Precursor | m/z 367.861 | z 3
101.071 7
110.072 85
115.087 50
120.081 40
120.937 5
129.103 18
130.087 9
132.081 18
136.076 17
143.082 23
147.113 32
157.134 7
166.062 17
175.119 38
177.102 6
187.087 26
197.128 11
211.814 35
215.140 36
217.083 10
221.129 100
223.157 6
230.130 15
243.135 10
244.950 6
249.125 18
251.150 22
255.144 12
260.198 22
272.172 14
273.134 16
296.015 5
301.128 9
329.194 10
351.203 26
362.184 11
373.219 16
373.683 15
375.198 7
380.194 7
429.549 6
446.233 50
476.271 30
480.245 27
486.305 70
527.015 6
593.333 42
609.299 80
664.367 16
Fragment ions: 175.119 is y(1) +R; 375.198 is y(3) +AE; 446.233 is y(4) +A; 609.299 is y(5) +Y; 373.683 is y(6)^2 +H; 243.135 is b(2) +LE; 215.140 is a(2); 362.184 is precursor-NH3^3; 380.194 is internal ELH; 110.072 is imm(H); 136.076 is imm(Y)
Possible identities:
- LELHYAAER | 99%
Modified residues: none
Elemental formula: C49H76N14O15
Intensity explained: 31%
Bond coverage: 6 of 8
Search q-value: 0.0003
Protein match: Nuclease SbcCD subunit C (sbcC, O06714)
Taxon: Bacillus subtilis
Neutral mass: 1100.561 Da
Order not shown by the fragments: L1-E2, A7-E8

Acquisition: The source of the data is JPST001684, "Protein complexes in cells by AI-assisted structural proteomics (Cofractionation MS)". Taxonomy: Bacillus subtilis subsp. subtilis str. 168. Experimental condition: strain: 168. Protease used: trypsin. Acquisition was done on Q Exactive.